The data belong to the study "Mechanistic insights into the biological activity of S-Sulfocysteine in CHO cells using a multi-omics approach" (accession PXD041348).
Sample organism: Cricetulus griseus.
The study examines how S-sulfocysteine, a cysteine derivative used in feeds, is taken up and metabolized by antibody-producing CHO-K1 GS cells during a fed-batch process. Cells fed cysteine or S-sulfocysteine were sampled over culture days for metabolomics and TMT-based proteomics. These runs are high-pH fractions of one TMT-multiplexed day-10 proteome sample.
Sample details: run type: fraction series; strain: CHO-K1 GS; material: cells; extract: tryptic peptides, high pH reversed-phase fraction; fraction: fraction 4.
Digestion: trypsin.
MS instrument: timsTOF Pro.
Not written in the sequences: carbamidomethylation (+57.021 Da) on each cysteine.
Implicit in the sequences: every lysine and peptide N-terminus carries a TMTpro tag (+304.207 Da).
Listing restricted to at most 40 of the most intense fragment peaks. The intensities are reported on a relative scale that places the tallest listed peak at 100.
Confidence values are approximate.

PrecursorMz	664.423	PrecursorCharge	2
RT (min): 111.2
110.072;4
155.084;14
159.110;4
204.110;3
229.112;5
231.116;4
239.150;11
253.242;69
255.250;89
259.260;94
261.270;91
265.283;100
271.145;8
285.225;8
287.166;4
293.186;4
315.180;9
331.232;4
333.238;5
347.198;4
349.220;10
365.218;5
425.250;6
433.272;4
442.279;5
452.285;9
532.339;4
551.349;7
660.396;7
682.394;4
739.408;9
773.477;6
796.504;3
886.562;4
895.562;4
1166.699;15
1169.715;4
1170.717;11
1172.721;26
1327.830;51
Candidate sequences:
1. QVQLLPGLR, 90%
Modifications: only the fixed ones
Chemical formula: C54[13C]7H107N15[15N]2O15
Share of listed intensity explained: 13%
Backbone bonds with an ion: 5 of 8
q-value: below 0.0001
Observed mass: 1326.831 Da
Fragment assignments: 1327.830 [parent+], 660.396 [b3+], 425.250 [y4-NH3+], 773.477 [b4+], 442.279 [y4+], 433.272 [b1+], 895.562 [y8+], 532.339 [b2+], 886.562 [b5+], 796.504 [y7+]